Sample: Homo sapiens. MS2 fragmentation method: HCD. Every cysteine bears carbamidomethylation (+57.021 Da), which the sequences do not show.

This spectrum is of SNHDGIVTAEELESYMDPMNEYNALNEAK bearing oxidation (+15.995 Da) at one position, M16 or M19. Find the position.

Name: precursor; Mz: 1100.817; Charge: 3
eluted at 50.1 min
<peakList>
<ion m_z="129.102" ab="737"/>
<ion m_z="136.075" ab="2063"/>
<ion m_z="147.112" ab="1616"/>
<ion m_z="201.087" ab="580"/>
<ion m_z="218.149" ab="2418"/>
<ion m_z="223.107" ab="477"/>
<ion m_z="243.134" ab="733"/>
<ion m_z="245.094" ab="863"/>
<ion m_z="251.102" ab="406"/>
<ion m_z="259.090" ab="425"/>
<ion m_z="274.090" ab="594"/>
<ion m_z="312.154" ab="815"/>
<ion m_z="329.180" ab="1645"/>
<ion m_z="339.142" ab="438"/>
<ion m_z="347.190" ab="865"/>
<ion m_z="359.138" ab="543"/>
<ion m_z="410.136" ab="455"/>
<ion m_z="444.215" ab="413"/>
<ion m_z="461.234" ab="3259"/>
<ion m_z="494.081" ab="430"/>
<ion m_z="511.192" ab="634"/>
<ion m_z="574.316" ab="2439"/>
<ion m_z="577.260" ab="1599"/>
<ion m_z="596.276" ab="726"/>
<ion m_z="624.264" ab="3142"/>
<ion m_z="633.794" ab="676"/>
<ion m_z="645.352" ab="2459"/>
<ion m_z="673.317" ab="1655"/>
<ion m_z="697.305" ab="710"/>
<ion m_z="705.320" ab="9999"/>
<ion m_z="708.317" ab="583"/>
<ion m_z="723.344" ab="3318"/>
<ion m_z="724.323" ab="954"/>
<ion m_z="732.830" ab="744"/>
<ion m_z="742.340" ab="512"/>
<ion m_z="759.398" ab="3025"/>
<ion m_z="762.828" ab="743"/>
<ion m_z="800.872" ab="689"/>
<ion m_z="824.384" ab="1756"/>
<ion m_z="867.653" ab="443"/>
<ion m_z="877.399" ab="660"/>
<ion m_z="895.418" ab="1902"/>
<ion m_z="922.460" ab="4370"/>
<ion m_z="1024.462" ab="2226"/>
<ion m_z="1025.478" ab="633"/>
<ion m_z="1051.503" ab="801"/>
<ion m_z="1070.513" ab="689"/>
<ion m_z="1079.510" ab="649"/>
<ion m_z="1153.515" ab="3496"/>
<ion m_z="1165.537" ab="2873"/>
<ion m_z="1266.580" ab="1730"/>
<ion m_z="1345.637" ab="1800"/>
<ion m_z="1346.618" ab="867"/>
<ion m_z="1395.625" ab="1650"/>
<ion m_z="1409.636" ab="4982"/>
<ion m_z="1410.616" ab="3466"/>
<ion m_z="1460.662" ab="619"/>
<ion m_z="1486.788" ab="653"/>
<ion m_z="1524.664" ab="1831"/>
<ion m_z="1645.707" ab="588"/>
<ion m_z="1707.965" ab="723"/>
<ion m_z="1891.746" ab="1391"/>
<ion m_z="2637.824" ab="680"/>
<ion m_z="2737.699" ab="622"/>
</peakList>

Checked against y13(2+) at 762.828, y12 at 1409.636 and y13 at 1524.664: M19 fits, no fit for M16. The site of modification is M19; the peptide is SNHDGIVTAEELESYMDPM(ox)NEYNALNEAK.

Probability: 0.99
Assignments:
- 129.10: y1-H2O
- 136.08: Imm-Y
- 147.11: y1
- 201.09: int AE
- 218.15: y2
- 223.11: int SY-CO
- 243.13: int EL
- 245.09: int PM(ox)
- 251.10: int SY
- 259.09: int EE
- 329.18: y3-H2O
- 339.14: b3
- 347.19: y3
- 359.14: int PM(ox)N
- 410.14: int YMD
- 444.22: y4-NH3
- 461.23: y4
- 511.19: b5
- 574.32: y5
- 577.26: b11(2+)
- 596.28: a6
- 624.26: b6
- 633.79: b12(2+)
- 645.35: y6
- 673.32: y12-CH4SO(2+)
- 705.32: y12(2+)
- 723.34: b7
- 732.83: b14-H2O(2+)
- 759.40: y7
- 762.83: y13(2+)
- 824.38: b8
- 877.40: b9-H2O
- 895.42: b9
- 922.46: y8
- 1024.46: b10
- 1051.50: y9
- 1153.52: b11
- 1165.54: y10
- 1266.58: b12
- 1345.64: y12-CH4SO
- 1395.63: b13
- 1409.64: y12
- 1460.66: y13-CH4SO
- 1524.66: y13
- 1645.71: b15